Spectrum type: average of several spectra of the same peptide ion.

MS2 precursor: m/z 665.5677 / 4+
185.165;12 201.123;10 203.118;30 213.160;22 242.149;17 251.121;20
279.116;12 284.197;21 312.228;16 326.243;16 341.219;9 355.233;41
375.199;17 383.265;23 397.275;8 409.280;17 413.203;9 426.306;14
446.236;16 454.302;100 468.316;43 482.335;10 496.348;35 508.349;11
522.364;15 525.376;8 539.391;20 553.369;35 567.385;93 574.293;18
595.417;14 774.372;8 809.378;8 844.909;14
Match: FMVGYEMLAETQRDLTAEQAAER 0.90
Mods: none | Chemical formula: C113H179N31O39S2 | Theoretical neutral mass: 2658.2418 Da | Species: Escherichia coli | Residues the ladder does not order: F1-M2, V3-L8, E10-T16, A17-E18, A21-R23
Interpreted peaks: 251.121 = a2 | 574.293 = y5 | 375.199 = y3 | 446.236 = y4 | 844.909 = y15 2+ | 279.116 = b2 | 774.372 = y7 | 809.378 = y14 2+

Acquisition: Source organism: Escherichia coli. Note that fragmentation was by HCD.